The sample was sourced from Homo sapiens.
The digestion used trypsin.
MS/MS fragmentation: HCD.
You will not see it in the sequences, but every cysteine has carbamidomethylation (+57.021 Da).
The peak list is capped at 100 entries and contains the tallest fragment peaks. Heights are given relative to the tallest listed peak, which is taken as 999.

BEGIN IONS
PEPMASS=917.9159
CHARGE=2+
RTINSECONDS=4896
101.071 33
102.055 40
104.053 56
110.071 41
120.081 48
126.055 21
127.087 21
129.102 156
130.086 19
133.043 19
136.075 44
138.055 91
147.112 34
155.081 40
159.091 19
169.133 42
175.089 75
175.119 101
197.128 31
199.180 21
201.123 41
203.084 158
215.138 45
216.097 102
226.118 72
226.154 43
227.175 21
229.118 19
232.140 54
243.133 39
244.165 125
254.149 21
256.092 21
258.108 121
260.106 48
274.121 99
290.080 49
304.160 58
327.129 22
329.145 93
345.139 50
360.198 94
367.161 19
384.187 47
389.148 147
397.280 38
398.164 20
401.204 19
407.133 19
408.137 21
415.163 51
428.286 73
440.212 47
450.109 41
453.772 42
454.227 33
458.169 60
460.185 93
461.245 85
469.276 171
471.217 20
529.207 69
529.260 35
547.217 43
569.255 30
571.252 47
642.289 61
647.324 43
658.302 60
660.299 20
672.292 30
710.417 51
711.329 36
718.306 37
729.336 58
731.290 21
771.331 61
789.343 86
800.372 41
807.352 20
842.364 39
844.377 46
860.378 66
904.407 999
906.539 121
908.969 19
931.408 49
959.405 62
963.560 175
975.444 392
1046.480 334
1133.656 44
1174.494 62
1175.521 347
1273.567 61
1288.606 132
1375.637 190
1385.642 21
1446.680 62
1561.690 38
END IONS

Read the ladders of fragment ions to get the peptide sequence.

The precursor ion (m/z 917.9159, charge 2+) has a neutral mass of 1833.817 Da.

y series, read from the C-terminus, beginning at water plus a proton (19.018):
y1 175.119: +156.101 = R
y2 232.140: +57.021 = G
y? 360.198: +128.058 = possibly Q, or A + G (order not shown)
y? 461.245: +101.047 = T
y? 647.324: +186.079 = W
y? 807.352: +160.028 = C(+57.02)
y? 904.407: +97.055 = P
y? 975.444: +71.037 = A
y? 1046.480: +71.036 = A
y? 1175.521: +129.041 = E
y? 1288.606: +113.085 = L/I
y? 1375.637: +87.031 = S
y? 1446.680: +71.043 = A
y? 1561.690: +115.010 = D
Gap from the last y ion to MH+: 273.13 = possibly C(+57.02) + L/I (order not shown)

Beginning at a proton (1.007), read the b ions from the N-terminus:
b2 203.084: +202.077 = possibly A + M, or D + S, or T + T (order not shown)
b3 274.121: +71.037 = A
b4 389.148: +115.027 = D
b5 460.185: +71.037 = A
b6 547.217: +87.032 = S
b7 660.299: +113.082 = L/I
b8 789.343: +129.044 = E
b9 860.378: +71.035 = A
b10 931.408: +71.030 = A

Putting the steps together: [202.077]ADASLEAAPCWT[128.058]GR. This is not a full sequence. Mass does not tell L from I, so L stands for either.

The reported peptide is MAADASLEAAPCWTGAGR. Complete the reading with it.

MA accounts for the 202.077 gap (calc. 202.078).
GA accounts for the 128.058 gap (calc. 128.059).
Whole peptide: calculated 1833.814 Da, measured 1833.817.

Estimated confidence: 0.99
Fragment annotation: 102.055 = imm. E; 104.053 = imm. M; 133.043 = imm. C(cam); 159.091 = imm. W; 175.089 = a(2); 175.119 = y(1); 201.123 = int(SL); 203.084 = b(2); 215.138 = int(LE-CO); 232.140 = y(2); 243.133 = int(LE); 258.108 = int(AAD); 274.121 = b(3); 329.145 = int(AADA); 345.139 = int(ADAS); 360.198 = y(4); 389.148 = b(4); 401.204 = int(ASLE); 460.185 = b(5); 461.245 = y(5); 529.207 = b(6)-H2O; 547.217 = b(6); 642.289 = b(7)-H2O; 647.324 = y(6); 660.299 = b(7); 771.331 = b(8)-H2O; 789.343 = b(8); 807.352 = y(7); 842.364 = b(9)-H2O; 860.378 = b(9); 904.407 = y(8); 931.408 = b(10); 975.444 = y(9); 1046.480 = y(10); 1175.521 = y(11); 1288.606 = y(12); 1375.637 = y(13); 1446.680 = y(14); 1561.690 = y(15)